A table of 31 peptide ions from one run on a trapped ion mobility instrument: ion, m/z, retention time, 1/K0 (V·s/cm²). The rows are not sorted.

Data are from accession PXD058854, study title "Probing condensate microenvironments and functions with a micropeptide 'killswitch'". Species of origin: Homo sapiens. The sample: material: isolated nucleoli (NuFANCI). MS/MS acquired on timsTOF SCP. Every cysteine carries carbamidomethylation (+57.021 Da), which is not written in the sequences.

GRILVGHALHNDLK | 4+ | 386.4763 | 19.2 min | 0.730
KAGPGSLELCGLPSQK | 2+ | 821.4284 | 30.3 min | 1.048
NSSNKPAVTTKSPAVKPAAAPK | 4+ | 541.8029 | 13.6 min | 0.897
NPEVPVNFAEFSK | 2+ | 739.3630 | 41.9 min | 0.989
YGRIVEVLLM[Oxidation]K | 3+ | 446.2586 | 38.6 min | 0.735
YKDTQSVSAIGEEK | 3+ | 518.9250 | 16.6 min | 0.780
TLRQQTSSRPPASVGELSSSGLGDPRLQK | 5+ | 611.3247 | 28.9 min | 0.945
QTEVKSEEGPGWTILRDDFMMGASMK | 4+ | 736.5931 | 50.1 min | 0.996
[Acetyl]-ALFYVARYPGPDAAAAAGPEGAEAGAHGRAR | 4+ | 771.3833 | 43.2 min | 1.044
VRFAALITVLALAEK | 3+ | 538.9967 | 60.4 min | 0.862
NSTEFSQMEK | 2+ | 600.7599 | 18.7 min | 0.878
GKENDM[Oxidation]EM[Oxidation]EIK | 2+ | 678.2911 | 19.9 min | 0.951
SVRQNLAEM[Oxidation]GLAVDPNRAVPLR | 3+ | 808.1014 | 40.5 min | 1.039
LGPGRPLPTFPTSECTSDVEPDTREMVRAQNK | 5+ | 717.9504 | 35.5 min | 0.960
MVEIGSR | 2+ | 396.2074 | 17.9 min | 0.716
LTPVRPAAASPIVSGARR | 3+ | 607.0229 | 24.1 min | 0.945
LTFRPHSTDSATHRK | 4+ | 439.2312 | 11.8 min | 0.784
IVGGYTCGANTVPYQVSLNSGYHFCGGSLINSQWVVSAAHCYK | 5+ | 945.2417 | 50.8 min | 1.131
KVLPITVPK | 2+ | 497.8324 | 28.8 min | 0.860
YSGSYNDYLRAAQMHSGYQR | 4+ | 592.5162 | 30.3 min | 0.845
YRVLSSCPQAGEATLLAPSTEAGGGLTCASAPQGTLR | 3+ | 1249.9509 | 41.1 min | 1.154
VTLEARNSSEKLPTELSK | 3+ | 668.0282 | 25.8 min | 0.941
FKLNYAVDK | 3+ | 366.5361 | 26.1 min | 0.686
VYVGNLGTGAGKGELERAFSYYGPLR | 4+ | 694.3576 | 44.2 min | 0.950
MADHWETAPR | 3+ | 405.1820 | 17.7 min | 0.766
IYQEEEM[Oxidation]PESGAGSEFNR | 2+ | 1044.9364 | 28.0 min | 1.155
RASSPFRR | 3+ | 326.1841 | 11.1 min | 0.677
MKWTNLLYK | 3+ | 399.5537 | 37.4 min | 0.701
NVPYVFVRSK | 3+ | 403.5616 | 28.9 min | 0.692
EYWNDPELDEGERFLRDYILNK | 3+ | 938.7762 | 56.0 min | 1.022
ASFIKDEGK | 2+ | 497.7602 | 14.1 min | 0.848